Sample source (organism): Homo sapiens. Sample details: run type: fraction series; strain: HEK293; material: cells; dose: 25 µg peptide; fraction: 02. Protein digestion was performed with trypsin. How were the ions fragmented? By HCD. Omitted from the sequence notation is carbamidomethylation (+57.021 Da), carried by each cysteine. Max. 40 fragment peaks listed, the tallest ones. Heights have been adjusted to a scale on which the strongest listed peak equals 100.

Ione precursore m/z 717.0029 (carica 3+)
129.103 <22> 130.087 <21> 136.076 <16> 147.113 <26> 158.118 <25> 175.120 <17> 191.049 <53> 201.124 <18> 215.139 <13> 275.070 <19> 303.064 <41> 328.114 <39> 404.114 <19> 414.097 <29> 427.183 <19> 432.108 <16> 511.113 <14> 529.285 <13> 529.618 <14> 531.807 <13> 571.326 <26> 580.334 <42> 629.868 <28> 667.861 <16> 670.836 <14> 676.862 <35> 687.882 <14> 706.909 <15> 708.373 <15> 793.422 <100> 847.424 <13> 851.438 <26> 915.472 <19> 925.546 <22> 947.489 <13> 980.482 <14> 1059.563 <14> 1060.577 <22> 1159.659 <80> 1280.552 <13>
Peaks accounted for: {"147.113": "y1", "925.546": "y9", "531.807": "y10++", "1159.659": "y11", "580.334": "y11++", "629.868": "y12++", "793.422": "y15++", "191.049": "b1", "129.103": "y1-H2O", "130.087": "y1-NH3", "571.326": "y11-H2O++", "201.124": "internal SL", "215.139": "internal IT", "328.114": "internal DPD", "427.183": "internal PDDV"}
Candidate sequences:
1. [Carbamyl]-M[Oxidation]EEDPDDVPHGHITSLAVK, strong
Chemical formula: C90H141N25O34S | Monoisotopic mass: 2147.9793 Da | Error: +3.5 ppm | Share of listed intensity explained: 53% | From protein: N-alpha-acetyltransferase 10 (NAA10, P41227) | Position in protein: 60-78 | Protein's organism: Homo sapiens | Neutral mass: 2147.987 Da | Order taken from the database: E2-D4, P5-D7, G11-V18